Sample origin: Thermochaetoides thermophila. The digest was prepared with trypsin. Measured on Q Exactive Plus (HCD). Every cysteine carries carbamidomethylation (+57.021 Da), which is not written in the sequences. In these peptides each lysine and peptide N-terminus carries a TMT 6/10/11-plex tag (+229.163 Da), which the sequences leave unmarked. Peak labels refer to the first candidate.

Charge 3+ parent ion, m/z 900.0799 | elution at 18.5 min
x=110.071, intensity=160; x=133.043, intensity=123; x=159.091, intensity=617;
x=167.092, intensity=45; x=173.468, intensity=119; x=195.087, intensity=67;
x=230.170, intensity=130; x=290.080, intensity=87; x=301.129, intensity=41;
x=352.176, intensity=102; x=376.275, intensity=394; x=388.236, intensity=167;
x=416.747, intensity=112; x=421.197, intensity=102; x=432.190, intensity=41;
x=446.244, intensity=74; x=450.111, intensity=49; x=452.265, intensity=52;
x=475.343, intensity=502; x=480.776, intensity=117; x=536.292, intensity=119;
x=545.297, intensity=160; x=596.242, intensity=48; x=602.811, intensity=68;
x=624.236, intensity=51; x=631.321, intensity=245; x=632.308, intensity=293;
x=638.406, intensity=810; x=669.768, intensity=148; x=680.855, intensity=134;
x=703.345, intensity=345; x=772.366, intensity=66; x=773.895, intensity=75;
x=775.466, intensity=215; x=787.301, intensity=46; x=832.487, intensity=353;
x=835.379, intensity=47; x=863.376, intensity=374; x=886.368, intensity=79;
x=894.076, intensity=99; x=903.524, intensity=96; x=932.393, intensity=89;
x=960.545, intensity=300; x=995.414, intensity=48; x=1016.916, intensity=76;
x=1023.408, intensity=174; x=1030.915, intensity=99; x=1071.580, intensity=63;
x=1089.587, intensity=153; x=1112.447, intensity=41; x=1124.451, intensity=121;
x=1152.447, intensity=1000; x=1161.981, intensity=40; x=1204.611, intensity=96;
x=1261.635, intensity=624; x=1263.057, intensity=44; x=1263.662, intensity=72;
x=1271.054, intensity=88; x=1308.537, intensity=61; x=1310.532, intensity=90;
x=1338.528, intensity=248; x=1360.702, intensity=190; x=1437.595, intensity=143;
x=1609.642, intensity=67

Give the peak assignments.
110.071 → H immonium
133.043 → C(cam) immonium
159.091 → W immonium
167.092 → internal-GH-CO
195.087 → internal-GH
230.170 → whole tag
290.080 → internal-CE
301.129 → internal-HY
376.275 → y1
388.236 → y4(2+)
416.747 → y5(2+)
446.244 → b2
450.111 → internal-CCE
452.265 → y6(2+)
475.343 → y2
480.776 → y7(2+)
536.292 → y8-H2O(2+)
545.297 → y8(2+)
602.811 → y9(2+)
631.321 → y10(2+)
632.308 → b4
638.406 → y3
680.855 → y11(2+)
703.345 → b5
773.895 → y12(2+)
775.466 → y4
832.487 → y5
835.379 → a6
863.376 → b6
894.076 → precursor-H2O(3+)
903.524 → y6
960.545 → y7
995.414 → a7
1023.408 → b7
1030.915 → b17(2+)
1071.580 → y8-H2O
1089.587 → y8
1112.447 → b18(2+)
1124.451 → a8
1152.447 → b8
1161.981 → b19(2+)
1204.611 → y9
1261.635 → y10
1310.532 → a9
1338.528 → b9
1360.702 → y11
1437.595 → b10
1609.642 → b12

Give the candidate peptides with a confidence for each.
SEGEACCEWVGDEGAGHYVK - 0.99

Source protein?
6-phosphogluconate dehydrogenase, decarboxylating (CTHT_0060270, G0SEZ8, Chaetomium thermophilum), residues 202 to 221.